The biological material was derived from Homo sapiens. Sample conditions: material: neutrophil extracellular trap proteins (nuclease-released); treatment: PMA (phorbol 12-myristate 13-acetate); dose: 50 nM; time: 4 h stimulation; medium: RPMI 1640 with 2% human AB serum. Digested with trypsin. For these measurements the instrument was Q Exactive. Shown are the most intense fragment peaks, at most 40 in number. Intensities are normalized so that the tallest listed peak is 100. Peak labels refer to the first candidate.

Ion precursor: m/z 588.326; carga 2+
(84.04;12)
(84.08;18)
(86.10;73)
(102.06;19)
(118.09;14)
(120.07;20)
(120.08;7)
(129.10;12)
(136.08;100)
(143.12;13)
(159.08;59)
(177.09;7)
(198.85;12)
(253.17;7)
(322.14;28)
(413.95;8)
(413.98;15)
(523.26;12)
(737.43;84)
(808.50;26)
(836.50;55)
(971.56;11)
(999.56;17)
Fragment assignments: 120.07 -> y1 | 177.09 -> y2 | 737.43 -> b7 | 836.50 -> b8 | 999.56 -> b9 | 102.06 -> y1-H2O | 159.08 -> y2-H2O | 322.14 -> y3-H2O | 253.17 -> b2-NH3 | 808.50 -> a8 | 84.04 -> E-H2O immonium | 86.10 -> L/I immonium | 136.08 -> Y immonium
Sequence: LRPVAAEVYGT
Estimated probability: 85%
Next best: something unlisted, 15%
PTMs: none
Molecular formula: C53H86N14O16
Calculated mass: 1174.6346 Da
Share of listed intensity explained: 81%
Backbone bonds with an ion: 4 of 10
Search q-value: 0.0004
Source protein: Lactotransferrin (LTF, P02788)
Location: 93-103
Measured neutral mass: 1174.637 Da
Termini: one end was not made by the enzyme
Order not fixed by the main ion series: L1-E7